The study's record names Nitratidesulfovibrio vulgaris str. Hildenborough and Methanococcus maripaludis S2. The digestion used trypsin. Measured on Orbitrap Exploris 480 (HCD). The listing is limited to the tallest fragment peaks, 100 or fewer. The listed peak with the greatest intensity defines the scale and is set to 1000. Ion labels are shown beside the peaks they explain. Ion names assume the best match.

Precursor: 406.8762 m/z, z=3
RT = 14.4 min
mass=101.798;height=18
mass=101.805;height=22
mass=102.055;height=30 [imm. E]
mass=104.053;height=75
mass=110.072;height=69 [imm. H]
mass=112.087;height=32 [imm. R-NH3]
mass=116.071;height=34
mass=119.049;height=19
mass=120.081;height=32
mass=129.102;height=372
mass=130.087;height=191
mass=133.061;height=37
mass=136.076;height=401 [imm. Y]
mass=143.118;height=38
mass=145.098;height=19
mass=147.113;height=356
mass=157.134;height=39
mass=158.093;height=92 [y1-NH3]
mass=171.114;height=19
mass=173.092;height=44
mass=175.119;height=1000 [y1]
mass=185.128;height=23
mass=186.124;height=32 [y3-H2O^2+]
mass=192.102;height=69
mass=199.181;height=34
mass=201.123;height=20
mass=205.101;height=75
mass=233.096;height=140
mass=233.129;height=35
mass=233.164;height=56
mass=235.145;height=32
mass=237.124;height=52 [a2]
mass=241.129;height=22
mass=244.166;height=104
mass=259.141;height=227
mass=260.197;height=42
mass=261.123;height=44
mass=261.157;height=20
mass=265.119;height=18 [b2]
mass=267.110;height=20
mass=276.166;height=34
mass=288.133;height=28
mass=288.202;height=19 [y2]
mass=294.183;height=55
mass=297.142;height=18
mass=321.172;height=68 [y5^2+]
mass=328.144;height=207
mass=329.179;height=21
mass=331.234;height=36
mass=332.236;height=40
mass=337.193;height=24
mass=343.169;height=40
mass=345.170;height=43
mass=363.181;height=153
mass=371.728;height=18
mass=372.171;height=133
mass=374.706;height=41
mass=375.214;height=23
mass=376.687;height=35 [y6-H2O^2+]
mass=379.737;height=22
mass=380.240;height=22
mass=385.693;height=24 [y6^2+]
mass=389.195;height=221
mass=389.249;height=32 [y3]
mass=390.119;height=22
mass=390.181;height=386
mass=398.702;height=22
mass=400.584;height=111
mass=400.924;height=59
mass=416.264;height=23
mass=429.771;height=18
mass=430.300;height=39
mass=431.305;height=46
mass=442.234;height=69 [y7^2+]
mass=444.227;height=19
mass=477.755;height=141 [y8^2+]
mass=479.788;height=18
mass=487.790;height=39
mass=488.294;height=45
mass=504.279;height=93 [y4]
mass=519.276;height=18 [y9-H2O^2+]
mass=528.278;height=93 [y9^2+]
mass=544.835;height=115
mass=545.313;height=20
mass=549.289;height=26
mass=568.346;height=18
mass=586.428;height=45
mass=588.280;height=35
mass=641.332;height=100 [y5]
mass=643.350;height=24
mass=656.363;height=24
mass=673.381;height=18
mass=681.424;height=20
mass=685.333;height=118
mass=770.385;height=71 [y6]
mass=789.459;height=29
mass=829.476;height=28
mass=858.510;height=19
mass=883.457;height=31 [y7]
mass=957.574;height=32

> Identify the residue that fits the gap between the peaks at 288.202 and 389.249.
The peaks are 101.047 apart, matching threonine (T) with residue mass 101.048.

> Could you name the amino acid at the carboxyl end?
R, that is, arginine.

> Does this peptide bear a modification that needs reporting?
Yes. On the peptide: deamidation on N7.

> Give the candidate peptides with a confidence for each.
1) YTALEHN[+0.9840]TIR, secure, 99%

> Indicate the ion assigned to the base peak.
m/z 175.119 represents y1, namely the last residue (R), charge 1+.

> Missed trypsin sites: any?
Missed cleavages: none.

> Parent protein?
Aspartate-semialdehyde dehydrogenase (asd, Q6LXG0, Methanococcus maripaludis), residues 321 to 330.